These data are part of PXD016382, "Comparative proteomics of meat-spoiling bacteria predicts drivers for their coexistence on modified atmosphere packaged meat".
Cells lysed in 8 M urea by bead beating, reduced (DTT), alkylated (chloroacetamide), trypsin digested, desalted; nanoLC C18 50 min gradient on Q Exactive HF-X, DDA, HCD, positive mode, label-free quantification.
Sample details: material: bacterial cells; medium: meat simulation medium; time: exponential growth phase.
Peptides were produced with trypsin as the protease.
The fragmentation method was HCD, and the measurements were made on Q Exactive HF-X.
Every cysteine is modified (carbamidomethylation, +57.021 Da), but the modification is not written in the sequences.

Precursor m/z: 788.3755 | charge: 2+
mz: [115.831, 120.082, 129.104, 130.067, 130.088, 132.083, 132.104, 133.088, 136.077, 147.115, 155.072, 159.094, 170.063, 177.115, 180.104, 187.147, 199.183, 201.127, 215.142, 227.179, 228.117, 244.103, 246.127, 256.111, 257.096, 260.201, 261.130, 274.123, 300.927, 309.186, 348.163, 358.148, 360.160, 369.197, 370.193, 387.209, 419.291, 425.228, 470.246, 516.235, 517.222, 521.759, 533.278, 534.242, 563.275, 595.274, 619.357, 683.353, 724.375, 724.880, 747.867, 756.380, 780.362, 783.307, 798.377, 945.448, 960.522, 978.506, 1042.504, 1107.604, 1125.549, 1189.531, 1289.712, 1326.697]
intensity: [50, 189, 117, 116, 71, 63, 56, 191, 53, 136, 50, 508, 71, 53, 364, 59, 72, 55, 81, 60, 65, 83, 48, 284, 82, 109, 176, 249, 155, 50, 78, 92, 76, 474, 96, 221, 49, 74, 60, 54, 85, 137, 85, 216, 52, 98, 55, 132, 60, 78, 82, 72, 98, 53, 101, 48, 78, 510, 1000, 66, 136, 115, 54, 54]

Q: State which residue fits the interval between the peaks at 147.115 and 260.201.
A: The observed gap, 113.086, agrees with the residue mass of leucine or isoleucine (L/I), 113.084.

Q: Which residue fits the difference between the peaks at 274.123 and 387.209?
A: It works out to 113.086, which fits leucine or isoleucine (L/I) (residue mass 113.084).

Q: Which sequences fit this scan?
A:
1. WSLM[+15.9949]PFDFM[+15.9949]ELK | 0.99

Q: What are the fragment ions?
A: 147.12: y1 +K; 260.20: y2 +L; 683.35: y5 +FM[+15.9949]E; 798.38: y6 +D; 945.45: y7 +F; 1042.50: y8 +P; 521.76: y8(2+); 1189.53: y9 +M[+15.9949]; 595.27: y9(2+); 274.12: b2 +WS; 387.21: b3 +L; 534.24: b4 +M[+15.9949]; 129.10: y1-18; 130.09: y1-17; 619.36: y5-64; 780.36: y6-18; 978.51: y8-64; 1125.55: y9-64; 563.28: y9-64(2+); 256.11: b2-18; 369.20: b3-18; 470.25: b4-64; 516.24: b4-18; 246.13: a2; 756.38: p-64(2+); 201.13: internal SL; 261.13: internal LM[+15.9949]; 348.16: internal SLM[+15.9949]; 360.16: internal PFD; 783.31: internal PFDFM[+15.9949]E; 120.08: imm. F; 159.09: imm. W